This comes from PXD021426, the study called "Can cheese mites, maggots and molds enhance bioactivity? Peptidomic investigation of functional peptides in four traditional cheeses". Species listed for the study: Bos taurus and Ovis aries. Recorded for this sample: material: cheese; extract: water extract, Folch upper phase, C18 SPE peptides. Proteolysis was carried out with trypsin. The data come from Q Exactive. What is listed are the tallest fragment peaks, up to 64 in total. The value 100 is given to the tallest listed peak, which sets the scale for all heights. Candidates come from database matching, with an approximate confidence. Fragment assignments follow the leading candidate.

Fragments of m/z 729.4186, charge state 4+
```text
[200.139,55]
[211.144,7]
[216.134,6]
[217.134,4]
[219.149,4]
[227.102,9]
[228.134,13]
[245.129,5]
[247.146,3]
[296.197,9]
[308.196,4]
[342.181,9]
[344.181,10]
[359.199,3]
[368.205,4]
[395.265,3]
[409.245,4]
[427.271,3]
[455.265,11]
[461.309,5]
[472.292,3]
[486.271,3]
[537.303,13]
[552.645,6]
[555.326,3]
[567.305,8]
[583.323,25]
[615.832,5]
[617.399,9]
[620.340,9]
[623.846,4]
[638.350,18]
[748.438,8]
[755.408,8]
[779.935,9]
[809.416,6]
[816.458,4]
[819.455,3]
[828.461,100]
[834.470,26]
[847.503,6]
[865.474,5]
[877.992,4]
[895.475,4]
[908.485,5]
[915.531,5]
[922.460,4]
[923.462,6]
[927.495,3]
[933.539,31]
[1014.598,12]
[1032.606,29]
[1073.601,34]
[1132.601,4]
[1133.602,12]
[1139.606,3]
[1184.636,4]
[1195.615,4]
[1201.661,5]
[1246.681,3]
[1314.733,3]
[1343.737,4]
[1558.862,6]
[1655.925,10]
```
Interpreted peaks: y4 at 461.309, y6 +GV at 617.399, y7 +M at 748.438, y8 +V at 847.503, y10 +PE at 1073.601, y10^2 at 537.303, y11 +Q at 1201.661, y12 +L at 1314.733, y14 +PF at 1558.862, y14^2 at 779.935, y15 +P at 1655.925, y15^2 at 828.461, y15^3 at 552.645, y16^2 +V at 877.992, b2 +NI at 228.134, b8 at 865.474, y11-NH3 at 1184.636, y15-H2O^2 at 819.455, a2 at 200.139, int. IP at 211.144, int. SK at 216.134, int. PF-CO at 217.134, int. PE at 227.102, int. PF at 245.129, int. PVV at 296.197, int. IPP at 308.196, int. PPF at 342.181, int. PVVV at 395.265, int. PPLT at 409.245, int. PPFL at 455.265, int. PFLQ at 486.271, int. PPFLQ at 583.323, int. PPLTQT at 638.350
First choice: NIPPLTQTPVVVPPFLQPEVMGVSKVK
Assignment confidence: 90%
Lower-ranked matches: none found
Elemental formula: C136H224N32O36S
Precursor error: +1.8 ppm
Intensity explained: 64%
Bonds covered: 12 of 26
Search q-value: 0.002
Measured neutral mass: 2913.645 Da
Specificity: one end was not made by the enzyme